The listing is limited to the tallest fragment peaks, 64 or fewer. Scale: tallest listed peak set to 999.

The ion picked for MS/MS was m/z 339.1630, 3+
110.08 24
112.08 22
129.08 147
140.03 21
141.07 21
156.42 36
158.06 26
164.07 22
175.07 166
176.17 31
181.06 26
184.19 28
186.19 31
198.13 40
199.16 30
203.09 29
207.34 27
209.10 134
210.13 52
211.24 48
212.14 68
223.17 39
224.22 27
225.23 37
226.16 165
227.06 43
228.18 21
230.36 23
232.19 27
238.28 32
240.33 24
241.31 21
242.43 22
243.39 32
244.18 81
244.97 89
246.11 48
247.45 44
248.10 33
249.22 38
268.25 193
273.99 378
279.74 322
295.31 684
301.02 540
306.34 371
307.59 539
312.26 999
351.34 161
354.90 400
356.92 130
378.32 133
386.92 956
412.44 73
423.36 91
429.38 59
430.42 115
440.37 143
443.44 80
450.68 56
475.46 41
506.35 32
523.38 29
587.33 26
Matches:
1) DKANM[Oxidation]QHR (confidence 99%)
PTMs: oxidation on M5 | Molecular formula: C39H66N16O14S | Precursor mass error: +0.6 ppm | Bond coverage: 7 of 7 | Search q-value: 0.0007 | Measured neutral mass: 1014.467 Da | Residues the ladder does not order: none
Matched peaks:
175.07,y1
312.26,y2
440.37,y3
587.33,y4
351.34,y5^2
386.92,y6^2
301.02,y7^3
244.18,b2
429.38,b4
423.36,y3-17
226.16,b2-18
279.74,b5-18^2
110.08,immonium H

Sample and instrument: Source organism: Homo sapiens. Sample conditions: strain: MDA-MB-231; material: cells; extract: avidin pulldown of biotinylated proteins. Digested with trypsin. Mass spectrometer used: LTQ Orbitrap Velos. The fragment scans are low resolution (about ±0.5 m/z).